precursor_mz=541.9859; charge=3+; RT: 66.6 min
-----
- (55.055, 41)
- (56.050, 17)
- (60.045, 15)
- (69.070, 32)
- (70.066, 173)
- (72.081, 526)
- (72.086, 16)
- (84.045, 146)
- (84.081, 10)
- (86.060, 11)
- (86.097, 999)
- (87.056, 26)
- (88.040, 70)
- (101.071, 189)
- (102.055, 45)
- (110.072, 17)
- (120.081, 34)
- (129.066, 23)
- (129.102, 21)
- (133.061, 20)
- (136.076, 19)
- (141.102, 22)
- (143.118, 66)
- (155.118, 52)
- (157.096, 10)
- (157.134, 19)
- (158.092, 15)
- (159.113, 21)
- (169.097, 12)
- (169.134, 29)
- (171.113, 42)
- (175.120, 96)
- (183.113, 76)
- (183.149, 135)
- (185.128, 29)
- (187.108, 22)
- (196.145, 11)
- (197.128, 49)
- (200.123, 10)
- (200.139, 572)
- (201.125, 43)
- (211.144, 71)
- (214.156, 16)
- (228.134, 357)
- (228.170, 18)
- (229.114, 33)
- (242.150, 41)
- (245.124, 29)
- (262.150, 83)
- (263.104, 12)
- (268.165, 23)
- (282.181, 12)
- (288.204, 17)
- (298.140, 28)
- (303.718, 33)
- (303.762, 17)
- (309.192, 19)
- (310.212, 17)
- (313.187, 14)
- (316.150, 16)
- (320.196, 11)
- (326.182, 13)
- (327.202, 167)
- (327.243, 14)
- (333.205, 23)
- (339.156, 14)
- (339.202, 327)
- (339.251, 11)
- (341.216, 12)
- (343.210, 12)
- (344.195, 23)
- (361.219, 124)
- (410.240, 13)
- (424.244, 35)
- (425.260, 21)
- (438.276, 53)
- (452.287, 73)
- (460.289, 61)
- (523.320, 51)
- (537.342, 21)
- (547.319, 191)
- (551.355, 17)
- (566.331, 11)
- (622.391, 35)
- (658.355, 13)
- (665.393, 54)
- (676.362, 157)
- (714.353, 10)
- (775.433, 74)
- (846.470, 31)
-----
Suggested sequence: NIVPIQIAVESVVSR (secure, 99%)
Monoisotopic mass: 1622.9356 Da | Error: +0.2 ppm | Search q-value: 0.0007 | Protein match: Small ribosomal subunit protein uS4 (rpsD, A0A3F3HEL2)
Assignments:
  175.120 y1
  262.150 y2
  361.219 y3
  460.289 y4
  547.319 y5
  676.362 y6
  775.433 y7
  846.470 y8
  228.134 b2
  327.202 b3
  537.342 b5
  665.393 b6
  158.092 y1-NH3
  245.124 y2-NH3
  343.210 y3-H2O
  344.195 y3-NH3
  658.355 y6-H2O
  309.192 b3-H2O
  87.056 a1
  200.139 a2
  143.118 int(AV-CO)
  157.134 int(IA-CO)
  159.113 int(SV-CO)
  169.097 int(SV-H2O)
  169.134 int(VP-CO)
  171.113 int(AV)
  183.149 int(PI-CO)
  185.128 int(IA)
  187.108 int(SV)
  197.128 int(VP)
  211.144 int(PI)
  214.156 int(IQ-CO)
  242.150 int(IQ)
  298.140 int(VES-H2O)
  310.212 int(IVP)
  313.187 int(QIA)
  316.150 int(VES)
  339.202 int(PIQ)
  452.287 int(PIQI)
  523.320 int(PIQIA)
  622.391 int(PIQIAV)
  60.045 imm S
  70.066 imm P
  72.081 imm V
  84.045 imm E-H2O
  86.097 imm L/I
  101.071 imm Q
  102.055 imm E

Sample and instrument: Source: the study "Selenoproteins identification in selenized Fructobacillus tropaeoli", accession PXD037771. Organism(s): Fructobacillus tropaeoli. Experimental condition: strain: CRL 2034; material: cell-free extract; medium: MRSf; time: 24 h growth; extract: size-exclusion chromatography selenium peak fraction, trypsin digest. Proteins were proteolysed with trypsin. These are HCD spectra acquired on Q Exactive HF.